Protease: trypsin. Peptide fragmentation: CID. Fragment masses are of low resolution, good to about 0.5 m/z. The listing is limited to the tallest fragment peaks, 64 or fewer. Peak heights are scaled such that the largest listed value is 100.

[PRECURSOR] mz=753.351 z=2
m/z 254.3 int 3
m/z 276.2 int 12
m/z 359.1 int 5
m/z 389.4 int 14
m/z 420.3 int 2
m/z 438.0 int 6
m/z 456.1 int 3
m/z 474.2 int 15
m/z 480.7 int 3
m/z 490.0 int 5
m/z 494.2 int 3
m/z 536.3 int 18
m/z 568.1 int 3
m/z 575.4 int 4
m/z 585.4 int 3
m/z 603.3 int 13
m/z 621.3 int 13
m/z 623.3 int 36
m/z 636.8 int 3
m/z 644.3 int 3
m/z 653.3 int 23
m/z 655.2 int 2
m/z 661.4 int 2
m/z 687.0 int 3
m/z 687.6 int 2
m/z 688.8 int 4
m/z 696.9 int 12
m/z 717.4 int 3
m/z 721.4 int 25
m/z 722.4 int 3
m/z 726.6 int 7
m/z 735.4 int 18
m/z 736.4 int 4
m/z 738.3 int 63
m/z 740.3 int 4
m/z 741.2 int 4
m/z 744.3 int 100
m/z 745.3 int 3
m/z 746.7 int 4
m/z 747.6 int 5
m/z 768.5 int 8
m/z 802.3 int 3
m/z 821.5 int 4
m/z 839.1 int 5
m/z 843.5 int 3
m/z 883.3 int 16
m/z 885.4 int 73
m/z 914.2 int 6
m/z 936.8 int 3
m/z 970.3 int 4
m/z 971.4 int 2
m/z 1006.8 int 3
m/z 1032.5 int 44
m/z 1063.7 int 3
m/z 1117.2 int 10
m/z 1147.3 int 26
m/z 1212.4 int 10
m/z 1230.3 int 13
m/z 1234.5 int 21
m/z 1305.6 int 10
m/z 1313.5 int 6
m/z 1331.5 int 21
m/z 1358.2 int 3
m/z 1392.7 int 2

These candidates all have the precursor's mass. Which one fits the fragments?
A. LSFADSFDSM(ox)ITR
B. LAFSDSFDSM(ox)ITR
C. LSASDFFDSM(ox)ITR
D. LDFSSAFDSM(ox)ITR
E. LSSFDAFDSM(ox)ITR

It's C: LSASDFFDSM(ox)ITR. b and y ions matched to peaks: 17 for A, 16 for B, 22 for C, 15 for D and 17 for E.

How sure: 99%
Identified fragments: {"y2": 276.2, "y3": 389.4, "y4": 536.3, "y5": 623.3, "y6": 738.3, "y7": 885.4, "y8": 1032.5, "y9": 1147.3, "y10": 1234.5, "y11": 1305.6, "y11++": 653.3, "y12": 1392.7, "y12++": 696.9, "b4": 359.1, "b5": 474.2, "b6": 621.3, "b7": 768.5, "b8": 883.3, "b9": 970.3, "b12": 1331.5, "y6-NH3": 721.4, "b3-H2O": 254.3, "b5-H2O": 456.1, "b6-H2O": 603.3, "b11-H2O": 1212.4, "b12-H2O": 1313.5, "a7": 740.3, "precursor-H2O++": 744.3, "y6-NH3 iso1": 722.4, "b9 iso1": 971.4}